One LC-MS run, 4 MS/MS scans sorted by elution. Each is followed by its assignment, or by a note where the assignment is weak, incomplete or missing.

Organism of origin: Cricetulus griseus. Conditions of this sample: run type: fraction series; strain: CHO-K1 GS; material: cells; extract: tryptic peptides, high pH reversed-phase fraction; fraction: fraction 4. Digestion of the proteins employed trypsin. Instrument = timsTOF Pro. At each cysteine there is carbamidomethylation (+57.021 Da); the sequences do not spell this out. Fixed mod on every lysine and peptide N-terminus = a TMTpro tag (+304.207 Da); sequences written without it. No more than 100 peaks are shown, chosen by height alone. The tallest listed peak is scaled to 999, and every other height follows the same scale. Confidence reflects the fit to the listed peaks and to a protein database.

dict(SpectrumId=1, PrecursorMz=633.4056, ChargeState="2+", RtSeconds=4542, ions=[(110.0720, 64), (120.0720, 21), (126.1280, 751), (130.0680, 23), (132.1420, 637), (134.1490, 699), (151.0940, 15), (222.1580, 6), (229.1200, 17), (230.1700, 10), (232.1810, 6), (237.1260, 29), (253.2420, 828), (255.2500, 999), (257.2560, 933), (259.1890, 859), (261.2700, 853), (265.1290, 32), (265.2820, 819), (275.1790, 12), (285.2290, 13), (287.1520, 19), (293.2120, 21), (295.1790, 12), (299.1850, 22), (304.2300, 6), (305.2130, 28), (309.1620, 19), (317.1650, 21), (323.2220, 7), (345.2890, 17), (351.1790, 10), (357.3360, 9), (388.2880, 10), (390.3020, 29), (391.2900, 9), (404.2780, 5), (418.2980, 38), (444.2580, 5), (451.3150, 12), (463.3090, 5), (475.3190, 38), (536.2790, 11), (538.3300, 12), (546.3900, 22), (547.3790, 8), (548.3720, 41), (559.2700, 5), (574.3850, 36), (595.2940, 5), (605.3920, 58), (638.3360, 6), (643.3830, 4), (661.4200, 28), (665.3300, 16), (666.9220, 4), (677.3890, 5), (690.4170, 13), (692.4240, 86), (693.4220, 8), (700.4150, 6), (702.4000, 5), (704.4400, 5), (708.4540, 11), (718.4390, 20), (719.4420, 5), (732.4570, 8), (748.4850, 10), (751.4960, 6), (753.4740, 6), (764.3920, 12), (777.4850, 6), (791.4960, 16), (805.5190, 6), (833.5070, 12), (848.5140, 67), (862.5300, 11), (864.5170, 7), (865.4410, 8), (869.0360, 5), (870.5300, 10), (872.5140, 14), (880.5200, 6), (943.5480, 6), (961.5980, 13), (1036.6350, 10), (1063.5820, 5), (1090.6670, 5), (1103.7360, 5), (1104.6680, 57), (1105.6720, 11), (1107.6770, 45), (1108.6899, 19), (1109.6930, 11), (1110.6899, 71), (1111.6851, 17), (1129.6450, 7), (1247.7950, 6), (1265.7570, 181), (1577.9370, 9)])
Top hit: IGVSGPK
P(correct): 90%
Close rivals: none
Explained intensity: 29%
Cleavages seen: 6 of 6
Stretches of unproven order: none
Fragment matches: 126.1280 is reporter ion | 132.1420 is reporter ion | 134.1490 is reporter ion | 305.2130 is intact tag | 390.3020 is a1+ | 418.2980 is b1+ | 451.3150 is y1+ | 475.3190 is b2+ | 546.3900 is a3+ | 548.3720 is y2+ | 574.3850 is b3+ | 605.3920 is y3+ | 661.4200 is b4+ | 692.4240 is y4+ | 693.4220 is y4+ M+1 | 718.4390 is b5+ | 719.4420 is b5+ M+1 | 791.4960 is y5+ | 848.5140 is y6+

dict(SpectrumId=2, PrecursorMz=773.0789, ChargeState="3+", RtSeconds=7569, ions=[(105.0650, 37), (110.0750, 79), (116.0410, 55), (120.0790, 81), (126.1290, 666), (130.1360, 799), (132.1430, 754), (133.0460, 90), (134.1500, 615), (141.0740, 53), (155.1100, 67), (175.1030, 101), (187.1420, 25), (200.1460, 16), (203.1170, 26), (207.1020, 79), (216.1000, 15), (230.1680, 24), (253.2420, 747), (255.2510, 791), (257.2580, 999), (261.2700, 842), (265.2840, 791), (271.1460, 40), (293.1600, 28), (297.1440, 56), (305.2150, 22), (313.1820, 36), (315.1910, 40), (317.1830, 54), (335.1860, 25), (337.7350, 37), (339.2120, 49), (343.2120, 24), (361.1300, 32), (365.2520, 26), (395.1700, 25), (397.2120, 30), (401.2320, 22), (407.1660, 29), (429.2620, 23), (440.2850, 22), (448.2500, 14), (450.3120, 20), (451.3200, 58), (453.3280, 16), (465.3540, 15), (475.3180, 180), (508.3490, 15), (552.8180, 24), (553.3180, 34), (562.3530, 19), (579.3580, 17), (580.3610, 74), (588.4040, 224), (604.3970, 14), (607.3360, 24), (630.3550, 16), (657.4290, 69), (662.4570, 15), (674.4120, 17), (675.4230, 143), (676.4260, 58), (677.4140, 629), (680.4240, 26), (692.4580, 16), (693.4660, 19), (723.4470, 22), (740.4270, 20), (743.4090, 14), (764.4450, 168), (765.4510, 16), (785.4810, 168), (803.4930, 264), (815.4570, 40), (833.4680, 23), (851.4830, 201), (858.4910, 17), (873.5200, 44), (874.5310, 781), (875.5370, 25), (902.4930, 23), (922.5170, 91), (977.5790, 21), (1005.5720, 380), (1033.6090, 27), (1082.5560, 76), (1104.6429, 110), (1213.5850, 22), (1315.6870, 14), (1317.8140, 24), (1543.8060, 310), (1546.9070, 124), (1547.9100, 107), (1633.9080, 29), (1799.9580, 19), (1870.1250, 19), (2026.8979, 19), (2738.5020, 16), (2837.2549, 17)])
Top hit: GILSQAMVMCASSPEK
P(correct): 99%
Close rivals: none
Explained intensity: 49%
Cleavages seen: 13 of 15
Stretches of unproven order: G1-I2, S4-Q5
Fragment matches: 126.1290 is reporter ion | 130.1360 is reporter ion | 132.1430 is reporter ion | 134.1500 is reporter ion | 305.2150 is intact tag | 339.2120 is y3++ | 451.3200 is y1+ | 475.3180 is b2+ | 562.3530 is y2-H2O+ | 580.3610 is y2+ | 588.4040 is b3+ | 657.4290 is b4-H2O+ | 677.4140 is y3+ | 764.4450 is y4+ | 765.4510 is y4+ M+1 | 785.4810 is b5-H2O+ | 803.4930 is b5+ | 833.4680 is y5-H2O+ | 851.4830 is y5+ | 874.5310 is b6+ | 875.5370 is b6+ M+1 | 922.5170 is y6+ | 977.5790 is a7+ | 1005.5720 is b7+ | 1082.5560 is y7+ | 1104.6429 is b8+ | 1213.5850 is y8+

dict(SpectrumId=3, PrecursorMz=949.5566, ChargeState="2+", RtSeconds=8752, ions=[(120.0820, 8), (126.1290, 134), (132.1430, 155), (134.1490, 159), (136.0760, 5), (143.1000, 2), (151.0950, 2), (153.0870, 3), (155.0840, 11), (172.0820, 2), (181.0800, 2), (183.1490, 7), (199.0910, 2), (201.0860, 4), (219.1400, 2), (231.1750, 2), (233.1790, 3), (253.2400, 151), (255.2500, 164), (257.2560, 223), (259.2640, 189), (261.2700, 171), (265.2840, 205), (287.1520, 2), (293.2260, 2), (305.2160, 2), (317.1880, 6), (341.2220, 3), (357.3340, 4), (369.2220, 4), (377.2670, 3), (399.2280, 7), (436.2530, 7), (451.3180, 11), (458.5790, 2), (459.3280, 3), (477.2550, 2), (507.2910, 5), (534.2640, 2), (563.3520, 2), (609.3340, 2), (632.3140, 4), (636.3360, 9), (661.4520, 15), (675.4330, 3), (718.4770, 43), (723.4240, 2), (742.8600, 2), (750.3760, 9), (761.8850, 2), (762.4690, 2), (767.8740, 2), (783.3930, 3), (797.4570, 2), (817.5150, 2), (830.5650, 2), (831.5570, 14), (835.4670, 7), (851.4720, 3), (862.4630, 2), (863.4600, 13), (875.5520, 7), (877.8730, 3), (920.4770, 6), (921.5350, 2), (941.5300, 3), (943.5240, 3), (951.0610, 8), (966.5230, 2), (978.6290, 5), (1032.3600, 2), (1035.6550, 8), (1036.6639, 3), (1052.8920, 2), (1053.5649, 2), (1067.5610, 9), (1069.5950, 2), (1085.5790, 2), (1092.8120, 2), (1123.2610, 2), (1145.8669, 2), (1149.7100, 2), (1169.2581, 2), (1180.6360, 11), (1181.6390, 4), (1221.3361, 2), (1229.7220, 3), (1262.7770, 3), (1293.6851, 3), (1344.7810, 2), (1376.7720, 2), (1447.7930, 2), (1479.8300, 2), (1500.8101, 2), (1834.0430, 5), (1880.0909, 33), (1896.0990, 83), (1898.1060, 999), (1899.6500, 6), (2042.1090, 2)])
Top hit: MAENLGFLGPLK
P(correct): 90%
Close rivals: none
Explained intensity: 54%
Cleavages seen: 10 of 11
Stretches of unproven order: P10-L11
Fragment matches: 120.0820 is immonium F | 126.1290 is reporter ion | 132.1430 is reporter ion | 134.1490 is reporter ion | 305.2160 is intact tag | 436.2530 is b1+ | 451.3180 is y1+ | 507.2910 is b2+ | 636.3360 is b3+ | 661.4520 is y3+ | 718.4770 is y4+ | 723.4240 is y11-NH3++ | 750.3760 is b4+ | 831.5570 is y5+ | 835.4670 is a5+ | 863.4600 is b5+ | 920.4770 is b6+ | 978.6290 is y6+ | 1035.6550 is y7+ | 1036.6639 is y7+ M+1 | 1067.5610 is b7+ | 1180.6360 is b8+ | 1181.6390 is b8+ M+1 | 1262.7770 is y9+ | 1447.7930 is b11+ | 1898.1060 is p+

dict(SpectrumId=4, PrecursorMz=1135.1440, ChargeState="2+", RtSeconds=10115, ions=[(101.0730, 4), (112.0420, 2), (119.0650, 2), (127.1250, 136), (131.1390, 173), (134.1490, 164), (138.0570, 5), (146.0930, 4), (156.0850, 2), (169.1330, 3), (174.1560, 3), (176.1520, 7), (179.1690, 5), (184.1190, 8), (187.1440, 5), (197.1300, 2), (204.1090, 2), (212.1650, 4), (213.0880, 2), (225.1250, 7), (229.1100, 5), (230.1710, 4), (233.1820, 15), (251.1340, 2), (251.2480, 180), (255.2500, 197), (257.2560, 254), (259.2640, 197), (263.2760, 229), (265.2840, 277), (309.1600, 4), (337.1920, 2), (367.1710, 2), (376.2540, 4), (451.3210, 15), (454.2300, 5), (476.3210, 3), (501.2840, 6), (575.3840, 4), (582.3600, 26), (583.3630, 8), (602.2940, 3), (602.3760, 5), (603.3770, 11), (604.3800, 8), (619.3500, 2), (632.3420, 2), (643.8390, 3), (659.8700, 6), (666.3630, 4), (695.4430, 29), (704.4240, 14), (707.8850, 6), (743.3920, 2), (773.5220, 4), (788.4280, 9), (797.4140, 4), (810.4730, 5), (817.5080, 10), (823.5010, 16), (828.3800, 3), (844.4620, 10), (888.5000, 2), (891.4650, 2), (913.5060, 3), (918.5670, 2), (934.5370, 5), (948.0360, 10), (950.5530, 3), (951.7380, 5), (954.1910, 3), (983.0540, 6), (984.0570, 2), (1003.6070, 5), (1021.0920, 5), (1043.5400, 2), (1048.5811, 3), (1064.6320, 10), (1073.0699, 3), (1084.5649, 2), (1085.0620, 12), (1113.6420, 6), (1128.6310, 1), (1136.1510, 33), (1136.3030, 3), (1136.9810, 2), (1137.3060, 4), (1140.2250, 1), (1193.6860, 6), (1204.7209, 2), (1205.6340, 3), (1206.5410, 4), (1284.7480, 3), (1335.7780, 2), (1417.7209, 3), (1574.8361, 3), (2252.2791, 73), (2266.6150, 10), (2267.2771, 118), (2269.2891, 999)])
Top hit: AVQTLQMELQQIMK
P(correct): 45%
Close rivals: AVQTLQMEIQQIMK [45%]
The I/L forms fit the peaks equally well.
Fragment matches, assuming the first: 127.1250 is reporter ion | 131.1390 is reporter ion | 134.1490 is reporter ion | 376.2540 is b1+ | 451.3210 is y1+ | 575.3840 is a3+ | 582.3600 is y2+ | 583.3630 is y2+ M+1 | 603.3770 is b3+ | 604.3800 is b3+ M+1 | 695.4430 is y3+ | 704.4240 is b4+ | 817.5080 is b5+ | 823.5010 is y4+ | 934.5370 is y5-NH3+ | 1193.6860 is y7+ | 1574.8361 is b11+ | 2269.2891 is p+